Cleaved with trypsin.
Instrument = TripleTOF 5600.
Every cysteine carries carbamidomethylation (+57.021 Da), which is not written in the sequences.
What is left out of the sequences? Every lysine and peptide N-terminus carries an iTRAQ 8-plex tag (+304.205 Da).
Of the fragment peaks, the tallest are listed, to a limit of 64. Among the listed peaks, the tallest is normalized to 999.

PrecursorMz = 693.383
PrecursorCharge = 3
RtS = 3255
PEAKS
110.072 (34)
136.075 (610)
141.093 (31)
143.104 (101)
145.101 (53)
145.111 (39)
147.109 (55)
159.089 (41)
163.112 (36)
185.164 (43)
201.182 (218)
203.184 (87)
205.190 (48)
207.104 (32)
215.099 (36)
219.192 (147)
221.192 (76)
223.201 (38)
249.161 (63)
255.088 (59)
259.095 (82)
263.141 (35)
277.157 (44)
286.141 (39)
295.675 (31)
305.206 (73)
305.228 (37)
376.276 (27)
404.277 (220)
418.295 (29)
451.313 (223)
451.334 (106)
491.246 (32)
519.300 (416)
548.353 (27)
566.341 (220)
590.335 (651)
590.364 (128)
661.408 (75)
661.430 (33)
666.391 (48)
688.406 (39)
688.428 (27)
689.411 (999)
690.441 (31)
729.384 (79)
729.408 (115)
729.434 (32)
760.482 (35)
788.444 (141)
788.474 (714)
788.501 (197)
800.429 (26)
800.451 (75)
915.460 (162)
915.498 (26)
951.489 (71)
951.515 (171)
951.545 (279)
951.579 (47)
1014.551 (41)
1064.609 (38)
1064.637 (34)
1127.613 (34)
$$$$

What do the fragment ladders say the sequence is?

The uncharged mass of the precursor at m/z 693.383 (3+) is 2077.127 Da.

Reading from the C-terminal end, the y series starts at water plus a proton (19.018):
y1 451.313: +432.295 = K(+304.21)
y2 566.341: +115.028 = D
y3 729.408: +163.067 = Y
y4 800.451: +71.043 = A
y5 915.460: +115.009 = D
y7 1127.613: +212.153 = a gap (could be L/I + V, in either order)
End of the y ladder to MH+: 950.52 = a gap, left open

b series (read from the N-terminus; start 1.007, a proton):
b1 404.277: +403.270 = V with the terminal +304.21
b2 519.300: +115.023 = D
b3 590.335: +71.035 = A
b4 689.411: +99.076 = V
b5 788.474: +99.063 = V
b6 951.545: +163.071 = Y
b7 1064.637: +113.092 = L/I

Joining the ladders at b 1064.637 and y 915.460: 99.04 = V

Match = VDAVVYLVDAYDK, mass (calc.) = 2077.156 Da. Telling L from I takes more than these masses.

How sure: confident, 99%
What each peak is: 136.08 Y immonium, 215.10 internal VD, 376.28 a1, 404.28 b1, 451.31 y1, 491.25 internal YLVD, 519.30 b2, 566.34 y2, 590.34 b3, 661.41 a4, 689.41 b4, 729.41 y3, 760.48 a5, 788.47 b5, 800.45 y4, 915.46 y5, 951.55 b6, 1014.55 y6, 1064.64 b7, 1127.61 y7